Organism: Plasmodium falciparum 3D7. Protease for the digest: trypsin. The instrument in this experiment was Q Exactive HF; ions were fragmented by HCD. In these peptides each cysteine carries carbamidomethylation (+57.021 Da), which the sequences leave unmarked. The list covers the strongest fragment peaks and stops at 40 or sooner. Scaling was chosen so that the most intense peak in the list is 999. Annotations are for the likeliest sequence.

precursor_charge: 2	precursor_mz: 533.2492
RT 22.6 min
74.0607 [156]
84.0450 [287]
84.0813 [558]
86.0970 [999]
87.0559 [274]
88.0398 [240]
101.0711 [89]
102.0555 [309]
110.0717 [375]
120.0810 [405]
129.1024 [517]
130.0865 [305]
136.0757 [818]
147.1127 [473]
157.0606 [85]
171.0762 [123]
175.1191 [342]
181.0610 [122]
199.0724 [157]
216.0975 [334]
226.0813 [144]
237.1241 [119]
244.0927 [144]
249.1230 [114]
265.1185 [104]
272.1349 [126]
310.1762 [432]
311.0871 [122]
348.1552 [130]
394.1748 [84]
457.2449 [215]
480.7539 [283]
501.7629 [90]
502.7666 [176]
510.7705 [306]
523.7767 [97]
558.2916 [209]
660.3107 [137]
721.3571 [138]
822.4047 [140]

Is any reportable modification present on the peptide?
None to report.

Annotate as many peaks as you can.
Y immonium 136.0757; K-NH3 immonium 84.0813; y1-H2O 129.1024; y1 147.1127; y2 310.1762; F immonium 120.0810; a2 216.0975; E immonium 102.0555; y1-NH3 130.0865; E-H2O immonium 84.0450; a1 87.0559; y3 457.2449; y4 558.2916; T immonium 74.0607; b2 244.0927; b2-H2O 226.0813; y6 822.4047; y5 721.3571

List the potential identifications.
NETYTFYK (very high, 99%)

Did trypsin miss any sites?
None.